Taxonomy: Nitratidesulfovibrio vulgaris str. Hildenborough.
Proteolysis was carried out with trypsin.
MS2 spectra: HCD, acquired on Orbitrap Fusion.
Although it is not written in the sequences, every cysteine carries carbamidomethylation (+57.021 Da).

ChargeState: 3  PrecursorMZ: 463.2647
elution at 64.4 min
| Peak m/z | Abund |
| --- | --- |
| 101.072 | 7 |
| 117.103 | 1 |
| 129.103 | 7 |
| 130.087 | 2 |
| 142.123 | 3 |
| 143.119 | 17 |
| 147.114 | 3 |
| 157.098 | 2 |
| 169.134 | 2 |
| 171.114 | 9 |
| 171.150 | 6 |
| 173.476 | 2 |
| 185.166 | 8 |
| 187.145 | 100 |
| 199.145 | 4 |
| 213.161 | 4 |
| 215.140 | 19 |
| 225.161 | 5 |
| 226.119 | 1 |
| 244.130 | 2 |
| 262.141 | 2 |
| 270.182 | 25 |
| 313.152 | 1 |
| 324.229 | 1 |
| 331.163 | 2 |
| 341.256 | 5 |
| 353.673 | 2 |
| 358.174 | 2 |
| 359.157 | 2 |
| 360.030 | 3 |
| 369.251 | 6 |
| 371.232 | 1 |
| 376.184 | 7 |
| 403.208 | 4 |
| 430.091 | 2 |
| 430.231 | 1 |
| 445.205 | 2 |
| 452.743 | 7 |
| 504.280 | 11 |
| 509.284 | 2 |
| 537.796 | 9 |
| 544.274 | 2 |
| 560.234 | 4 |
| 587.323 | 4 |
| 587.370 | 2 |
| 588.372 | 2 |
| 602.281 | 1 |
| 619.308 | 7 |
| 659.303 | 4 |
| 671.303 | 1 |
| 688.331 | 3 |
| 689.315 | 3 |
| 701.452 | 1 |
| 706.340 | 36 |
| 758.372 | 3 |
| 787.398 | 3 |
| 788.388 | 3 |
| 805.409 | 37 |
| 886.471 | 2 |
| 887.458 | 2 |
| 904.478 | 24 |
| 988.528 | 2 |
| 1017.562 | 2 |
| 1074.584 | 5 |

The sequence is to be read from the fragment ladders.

With m/z 463.2647 and charge 3+, the precursor has a neutral mass of 1386.772 Da.

With water plus a proton (19.018) as the starting point, the y ladder from the C-terminus reads:
y1 147.114: +128.096 = K
y2 262.141: +115.027 = D
y3 376.184: +114.043 = N
y4 504.280: +128.096 = K
y5 619.308: +115.028 = D
y6 706.340: +87.032 = S
y7 805.409: +99.069 = V
y8 904.478: +99.069 = V
y9 1017.562: +113.084 = L/I
y10 1074.584: +57.022 = G
Remainder from the last y ion to MH+: 313.20 = a gap, not read here

b ions in order from the N-terminus, measured from a proton (1.007):
b2 215.140: +214.133 = a gap that may be L/I + T (this step gives no order)
b ion 371.232: +156.092 = a gap that may be R, or G + V (this step gives no order)

b 215.140 plus y 1074.584 differs from the neutral mass plus two protons by 99.06 = V

So far the sequence reads [214.133]VGLVVSDKNDK, with masses in place of the unread parts. I and L are not distinguished.

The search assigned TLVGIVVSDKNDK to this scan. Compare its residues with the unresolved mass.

Gap 214.133 -> TL (214.132)
Whole peptide: calculated 1386.772 Da, measured 1386.772.

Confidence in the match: high
What each peak is: 129.103 = y1-H2O, 130.087 = y1-NH3, 143.119 = int(GI-CO), 147.114 = y1, 157.098 = int(VG), 171.114 = int(GI), 171.150 = int(VV-CO), 185.166 = int(LV-CO), 187.145 = a2, 199.145 = int(VV), 213.161 = int(LV), 215.140 = b2, 244.130 = y2-H2O, 262.141 = y2, 270.182 = int(LVG), 313.152 = int(SDK-H2O), 331.163 = int(SDK), 353.673 = y6²⁺, 358.174 = y3-H2O, 359.157 = y3-NH3, 369.251 = int(VGIV), 371.232 = b4, 376.184 = y3, 403.208 = y7²⁺, 430.231 = int(VSDK), 445.205 = int(SDKN), 452.743 = y8²⁺, 504.280 = y4, 509.284 = y9²⁺, 537.796 = y10²⁺, 602.281 = y5-NH3, 619.308 = y5, 688.331 = y6-H2O, 689.315 = y6-NH3, 706.340 = y6, 787.398 = y7-H2O, 788.388 = y7-NH3, 805.409 = y7, 886.471 = y8-H2O, 887.458 = y8-NH3, 904.478 = y8, 1017.562 = y9, 1074.584 = y10